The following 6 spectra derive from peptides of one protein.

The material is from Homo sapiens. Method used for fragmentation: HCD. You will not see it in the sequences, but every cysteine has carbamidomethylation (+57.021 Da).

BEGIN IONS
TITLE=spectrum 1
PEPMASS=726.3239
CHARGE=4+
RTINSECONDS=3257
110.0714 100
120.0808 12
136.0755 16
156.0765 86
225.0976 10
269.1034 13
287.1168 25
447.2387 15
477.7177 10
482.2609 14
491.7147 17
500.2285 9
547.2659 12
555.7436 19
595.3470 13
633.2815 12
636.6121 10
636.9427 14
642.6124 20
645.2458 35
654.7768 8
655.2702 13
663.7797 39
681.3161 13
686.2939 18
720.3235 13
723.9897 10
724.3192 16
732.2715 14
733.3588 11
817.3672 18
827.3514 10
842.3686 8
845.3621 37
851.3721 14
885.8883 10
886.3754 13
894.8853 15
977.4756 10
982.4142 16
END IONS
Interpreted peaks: Imm-H (110.0714) | Imm-F (120.0808) | y1 (156.0765) | SH internal (225.0976) | y2 (287.1168) | LWF internal (447.2387) | b8++ (491.7147) | y4 (547.2659) | b9++ (555.7436) | b16+++ (642.6124) | b5 (645.2458) | b11-H2O++ (654.7768) | b11-NH3++ (655.2702) | b11++ (663.7797) | b17+++ (686.2939) | b12++ (720.3235) | b18+++ (723.9897) | b18+++ M+1 (724.3192) | b6 (732.2715) | a7 (817.3672) | b7-H2O (827.3514) | b14-H2O++ (842.3686) | b7 (845.3621) | b14++ (851.3721) | b15-H2O++ (885.8883) | b15-NH3++ (886.3754) | b15++ (894.8853) | y7 (977.4756) | b8 (982.4142)
Peptide candidates:
  ERDEDSLHQTDLFDSHMLWFLMH (almost certain)

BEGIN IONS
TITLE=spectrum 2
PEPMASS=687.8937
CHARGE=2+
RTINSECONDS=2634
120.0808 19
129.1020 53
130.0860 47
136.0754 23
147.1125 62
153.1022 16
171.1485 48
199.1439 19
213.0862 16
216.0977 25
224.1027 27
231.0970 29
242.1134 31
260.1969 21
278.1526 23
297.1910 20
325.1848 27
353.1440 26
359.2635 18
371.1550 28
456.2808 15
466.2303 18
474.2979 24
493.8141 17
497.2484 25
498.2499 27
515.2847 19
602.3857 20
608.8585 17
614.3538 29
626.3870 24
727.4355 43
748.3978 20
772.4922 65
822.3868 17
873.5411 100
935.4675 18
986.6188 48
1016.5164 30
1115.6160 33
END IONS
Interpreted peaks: y1-H2O (129.1020) | y1-NH3 (130.0860) | y1 (147.1125) | TE-H2O internal (213.0862) | TE internal (231.0970) | b3-H2O (242.1134) | y2 (260.1969) | y3 (359.2635) | b4-H2O (371.1550) | y4-H2O (456.2808) | y4 (474.2979) | y9++ (493.8141) | y5 (602.3857) | y11++ (608.8585) | y7 (772.4922) | y8 (873.5411) | y9 (986.6188) | b10 (1016.5164)
Peptide candidates:
  ASTELTGLKDVIK (almost certain)

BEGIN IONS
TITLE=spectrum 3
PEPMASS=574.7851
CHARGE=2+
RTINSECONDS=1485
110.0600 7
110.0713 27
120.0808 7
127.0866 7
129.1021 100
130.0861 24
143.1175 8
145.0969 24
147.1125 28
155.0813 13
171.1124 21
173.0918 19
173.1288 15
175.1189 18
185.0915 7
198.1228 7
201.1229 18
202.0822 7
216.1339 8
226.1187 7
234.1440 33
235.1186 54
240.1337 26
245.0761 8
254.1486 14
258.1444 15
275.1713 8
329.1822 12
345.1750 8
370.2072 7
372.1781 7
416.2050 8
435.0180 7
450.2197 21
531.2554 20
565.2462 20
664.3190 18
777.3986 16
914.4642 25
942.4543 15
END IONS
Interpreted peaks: Imm-H (110.0713) | y1-H2O (129.1021) | y1-NH3 (130.0861) | y1 (147.1125) | y2-H2O (216.1339) | y2 (234.1440) | b2 (235.1186) | y3-H2O (345.1750) | b3 (372.1781) | y4 (450.2197) | y5 (565.2462) | y6 (664.3190) | y7 (777.3986) | y8 (914.4642)
Peptide candidates:
  PHHLVN[Deamidated]SESK (almost certain)

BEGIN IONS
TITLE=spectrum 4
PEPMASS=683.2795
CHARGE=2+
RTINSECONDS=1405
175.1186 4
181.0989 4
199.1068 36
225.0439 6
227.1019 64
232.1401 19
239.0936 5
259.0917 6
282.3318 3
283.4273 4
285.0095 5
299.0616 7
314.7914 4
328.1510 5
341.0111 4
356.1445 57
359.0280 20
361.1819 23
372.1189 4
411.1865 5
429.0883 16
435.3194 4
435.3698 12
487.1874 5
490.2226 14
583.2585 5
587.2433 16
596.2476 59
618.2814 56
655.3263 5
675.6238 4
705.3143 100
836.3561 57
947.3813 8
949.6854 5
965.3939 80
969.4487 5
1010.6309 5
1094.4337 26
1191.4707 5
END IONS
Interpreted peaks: y1 (175.1186) | PE-CO internal (199.1068) | PE internal (227.1019) | y2 (232.1401) | EE internal (259.0917) | PEE internal (356.1445) | y3 (361.1819) | PEEM internal (487.1874) | y4 (490.2226) | y11-H2O++ (587.2433) | y11++ (596.2476) | y6 (618.2814) | y7 (705.3143) | y8 (836.3561) | y9-H2O (947.3813) | y9 (965.3939) | y10 (1094.4337)
Peptide candidates:
  SSPEEMSGAEEGR (almost certain)

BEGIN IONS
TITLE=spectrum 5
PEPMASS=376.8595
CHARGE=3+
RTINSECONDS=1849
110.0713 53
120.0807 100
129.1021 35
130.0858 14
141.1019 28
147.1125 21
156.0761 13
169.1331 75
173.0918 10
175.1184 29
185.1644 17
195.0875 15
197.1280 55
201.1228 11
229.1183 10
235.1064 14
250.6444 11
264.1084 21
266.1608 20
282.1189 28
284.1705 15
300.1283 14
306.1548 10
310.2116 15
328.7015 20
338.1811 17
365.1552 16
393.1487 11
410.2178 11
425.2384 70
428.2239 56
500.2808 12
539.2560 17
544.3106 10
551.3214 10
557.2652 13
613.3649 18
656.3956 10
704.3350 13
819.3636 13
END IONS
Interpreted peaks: Imm-H (110.0713) | Imm-F (120.0807) | y1-H2O (129.1021) | y1-NH3 (130.0858) | y1 (147.1125) | a2 (169.1331) | GH internal (195.0875) | b2 (197.1280) | LD-CO internal (201.1228) | LD internal (229.1183) | SGH-H2O internal (264.1084) | y2-H2O (266.1608) | SGH internal (282.1189) | y2 (284.1705) | b3 (310.2116) | y4-H2O (410.2178) | b4 (425.2384) | y4 (428.2239) | y5-H2O (539.2560) | y5 (557.2652) | y6 (704.3350) | y7 (819.3636)
Peptide candidates:
  PVLDFESGHK (almost certain)

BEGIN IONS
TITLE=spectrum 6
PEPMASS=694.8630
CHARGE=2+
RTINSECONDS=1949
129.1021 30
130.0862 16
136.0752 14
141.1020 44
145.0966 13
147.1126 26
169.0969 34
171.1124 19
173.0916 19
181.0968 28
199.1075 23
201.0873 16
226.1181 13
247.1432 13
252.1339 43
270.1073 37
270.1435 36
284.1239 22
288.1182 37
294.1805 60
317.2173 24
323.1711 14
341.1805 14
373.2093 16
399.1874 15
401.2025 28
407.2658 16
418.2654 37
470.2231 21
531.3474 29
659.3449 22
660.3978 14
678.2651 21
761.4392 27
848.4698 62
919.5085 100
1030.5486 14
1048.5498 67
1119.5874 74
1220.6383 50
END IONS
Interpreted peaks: y1-H2O (129.1021) | y1-NH3 (130.0862) | a2 (141.1020) | TA-CO internal (145.0966) | y1 (147.1126) | b2 (169.0969) | GL internal (171.1124) | TA internal (173.0916) | PT-H2O internal (181.0968) | PT internal (199.1075) | AE internal (201.0873) | b3-H2O (252.1339) | EAS-H2O internal (270.1073) | b3 (270.1435) | EAS internal (288.1182) | y3 (317.2173) | b4-H2O (323.1711) | b4 (341.1805) | PTAE internal (399.1874) | ELTG internal (401.2025) | y4 (418.2654) | b5 (470.2231) | y5 (531.3474) | y13++ (659.3449) | y6 (660.3978) | y7 (761.4392) | y8 (848.4698) | y9 (919.5085) | y10-H2O (1030.5486) | y10 (1048.5498) | y11 (1119.5874) | y12 (1220.6383)
Peptide candidates:
  APTAEASTELTGLK (almost certain)

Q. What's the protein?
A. DDB1- and CUL4-associated factor 8 (DCAF8, Q5TAQ9).

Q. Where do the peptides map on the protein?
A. SSPEEMSGAEEGR (21-33), PVLDFESGHK (227-236), PHHLVNSESK (378-387), APTAEASTELTGLK (506-519), ASTELTGLKDVIK (511-523), ERDEDSLHQTDLFDSHMLWFLMH (528-550).

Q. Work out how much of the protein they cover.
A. The protein has 597 residues and they cover 74 of them (12%).